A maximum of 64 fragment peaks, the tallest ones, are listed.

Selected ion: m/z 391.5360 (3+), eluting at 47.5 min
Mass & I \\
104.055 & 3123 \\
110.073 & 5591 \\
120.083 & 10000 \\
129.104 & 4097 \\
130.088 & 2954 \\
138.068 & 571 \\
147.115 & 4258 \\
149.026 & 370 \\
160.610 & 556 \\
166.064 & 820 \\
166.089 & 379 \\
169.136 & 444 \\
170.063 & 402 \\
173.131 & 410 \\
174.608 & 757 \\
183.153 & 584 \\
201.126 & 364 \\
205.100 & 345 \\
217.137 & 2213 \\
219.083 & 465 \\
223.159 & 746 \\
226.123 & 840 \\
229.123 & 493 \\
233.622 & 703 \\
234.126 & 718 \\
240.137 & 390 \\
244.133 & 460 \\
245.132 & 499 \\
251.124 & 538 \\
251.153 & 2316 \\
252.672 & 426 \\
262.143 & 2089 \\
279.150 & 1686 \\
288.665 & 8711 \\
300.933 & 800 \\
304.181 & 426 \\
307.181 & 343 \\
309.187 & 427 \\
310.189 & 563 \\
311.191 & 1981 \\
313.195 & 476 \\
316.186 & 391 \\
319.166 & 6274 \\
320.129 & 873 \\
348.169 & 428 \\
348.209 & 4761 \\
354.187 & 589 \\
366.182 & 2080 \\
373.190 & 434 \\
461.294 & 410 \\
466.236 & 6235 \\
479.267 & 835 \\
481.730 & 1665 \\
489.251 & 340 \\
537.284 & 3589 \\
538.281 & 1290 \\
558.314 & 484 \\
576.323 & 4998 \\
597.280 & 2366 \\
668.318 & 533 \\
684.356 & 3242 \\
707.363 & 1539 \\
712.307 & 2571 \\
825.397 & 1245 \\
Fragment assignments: 147.115 -> y1 +K, 262.143 -> y2 +D, 319.166 -> y3 +G, 466.236 -> y4 +F, 233.622 -> y4^2, 597.280 -> y5 +M, 712.307 -> y6 +D, 825.397 -> y7 +L, 481.730 -> y8^2 +H, 348.209 -> b3 +PIH, 174.608 -> b3^2, 461.294 -> b4 +L, 576.323 -> b5 +D, 288.665 -> b5^2, 707.363 -> b6 +M, 354.187 -> b6^2, 129.104 -> y1-H2O, 130.088 -> y1-NH3, 244.133 -> y2-H2O, 558.314 -> b5-H2O, 183.153 -> a2, 201.126 -> LD-CO internal, 205.100 -> FG internal, 223.159 -> IH-CO internal, 229.123 -> LD internal, 251.153 -> IH internal, 320.129 -> FGD internal, 366.182 -> HLD internal, 479.267 -> IHLD internal, 104.055 -> imm. M, 110.073 -> imm. H, 120.083 -> imm. F
Peptide call: PIHLDMFGDK - 0.99
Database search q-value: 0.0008; Observed mass: 1171.586 Da

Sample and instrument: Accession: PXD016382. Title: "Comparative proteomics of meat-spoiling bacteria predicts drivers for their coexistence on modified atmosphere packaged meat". Sample conditions: material: bacterial cells; medium: meat simulation medium; time: exponential growth phase. Proteins were subjected to digestion with trypsin. Acquisition: HCD on Q Exactive HF-X.